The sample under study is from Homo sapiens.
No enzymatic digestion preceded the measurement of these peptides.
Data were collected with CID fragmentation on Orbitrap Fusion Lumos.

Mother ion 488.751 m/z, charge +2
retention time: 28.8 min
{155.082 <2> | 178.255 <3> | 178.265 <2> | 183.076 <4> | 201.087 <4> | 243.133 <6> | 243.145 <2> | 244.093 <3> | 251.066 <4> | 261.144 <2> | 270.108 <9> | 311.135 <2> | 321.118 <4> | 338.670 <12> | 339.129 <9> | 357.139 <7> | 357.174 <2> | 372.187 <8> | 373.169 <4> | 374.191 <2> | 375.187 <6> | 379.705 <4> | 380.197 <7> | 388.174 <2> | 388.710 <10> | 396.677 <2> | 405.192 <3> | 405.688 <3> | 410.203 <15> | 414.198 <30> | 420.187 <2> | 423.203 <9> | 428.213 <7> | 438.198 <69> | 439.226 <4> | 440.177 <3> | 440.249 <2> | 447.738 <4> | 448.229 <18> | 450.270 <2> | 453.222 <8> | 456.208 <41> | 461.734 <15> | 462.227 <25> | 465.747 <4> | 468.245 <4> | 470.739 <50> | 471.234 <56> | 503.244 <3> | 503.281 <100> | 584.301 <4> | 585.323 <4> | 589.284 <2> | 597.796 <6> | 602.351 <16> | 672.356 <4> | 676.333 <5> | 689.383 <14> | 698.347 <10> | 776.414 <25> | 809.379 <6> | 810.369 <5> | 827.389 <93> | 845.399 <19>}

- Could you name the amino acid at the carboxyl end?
  Leucine or isoleucine, written L/I.

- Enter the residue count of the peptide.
  9 residues long.

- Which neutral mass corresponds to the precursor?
  It is 975.487 Da, since (m/z − 1.00728) × 2 gives that value.

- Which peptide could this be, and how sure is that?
  EASSVKNEL (99%)

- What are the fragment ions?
  503.281 y4, 827.389 b8-H2O, 456.208 b5-H2O, 414.198 b8-H2O^2+, 776.414 y7, 845.399 b8, 602.351 y5, 689.383 y6, 388.710 y7^2+, 698.347 b7-H2O, 423.203 b8^2+, 270.108 b3-H2O, 372.187 int KNE, 380.197 y7-NH3^2+, 357.139 b4-H2O, 243.133 y2-H2O, 375.187 y3, 379.705 y7-H2O^2+, 672.356 y6-NH3, 201.087 b2, 183.076 b2-H2O, 584.301 b6-H2O, 585.323 y5-NH3, 244.093 int NE, 261.144 y2, 243.145 int KN, 357.174 y3-H2O